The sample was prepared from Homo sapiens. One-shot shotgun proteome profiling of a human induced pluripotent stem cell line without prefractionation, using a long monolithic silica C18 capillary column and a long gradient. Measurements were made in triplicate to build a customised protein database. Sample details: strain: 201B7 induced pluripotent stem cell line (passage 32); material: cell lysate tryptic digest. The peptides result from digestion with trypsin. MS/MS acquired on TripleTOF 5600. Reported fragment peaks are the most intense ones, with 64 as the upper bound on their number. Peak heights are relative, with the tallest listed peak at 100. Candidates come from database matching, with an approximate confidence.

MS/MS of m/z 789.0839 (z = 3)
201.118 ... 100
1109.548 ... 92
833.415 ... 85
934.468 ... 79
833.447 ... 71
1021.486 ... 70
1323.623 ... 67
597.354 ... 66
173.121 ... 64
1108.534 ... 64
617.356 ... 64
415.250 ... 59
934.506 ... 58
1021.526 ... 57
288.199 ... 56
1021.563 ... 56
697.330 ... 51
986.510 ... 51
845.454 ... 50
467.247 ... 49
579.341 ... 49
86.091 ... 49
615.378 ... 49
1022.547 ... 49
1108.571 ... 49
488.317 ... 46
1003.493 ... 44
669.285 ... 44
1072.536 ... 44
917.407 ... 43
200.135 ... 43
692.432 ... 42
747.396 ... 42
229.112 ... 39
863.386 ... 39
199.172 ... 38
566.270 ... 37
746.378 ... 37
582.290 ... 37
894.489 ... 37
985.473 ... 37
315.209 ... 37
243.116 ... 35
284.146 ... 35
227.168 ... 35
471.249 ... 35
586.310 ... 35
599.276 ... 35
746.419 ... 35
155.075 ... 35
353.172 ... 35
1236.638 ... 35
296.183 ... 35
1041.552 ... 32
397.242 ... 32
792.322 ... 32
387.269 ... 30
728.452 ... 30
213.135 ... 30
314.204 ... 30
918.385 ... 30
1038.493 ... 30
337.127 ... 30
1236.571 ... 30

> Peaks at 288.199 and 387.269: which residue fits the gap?
The difference is 99.070, which corresponds to valine (V), residue mass 99.068.

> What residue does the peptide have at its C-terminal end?
Arginine (R)

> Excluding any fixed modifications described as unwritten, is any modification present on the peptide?
No, there is none to report.

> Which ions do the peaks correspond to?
[(201.12, "b2"), (288.20, "y2"), (314.20, "b3"), (387.27, "y3"), (397.24, "b4-H2O"), (415.25, "b4"), (488.32, "y4"), (597.35, "b6-H2O"), (615.38, "b6"), (617.36, "y5"), (697.33, "y13-NH3^2+"), (728.45, "b7"), (746.42, "y6"), (833.45, "y7"), (934.47, "y8"), (1003.49, "y9-H2O"), (1021.53, "y9"), (1108.53, "y10"), (1323.62, "y12")]

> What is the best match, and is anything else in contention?
SILTSLLLNSSQSSTSEETVLR
Certainty: 99%

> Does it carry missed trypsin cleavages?
Missed sites: 0.

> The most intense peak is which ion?
mz=201.118; ion=b2; description=the first 2 residues (SI), charge 1+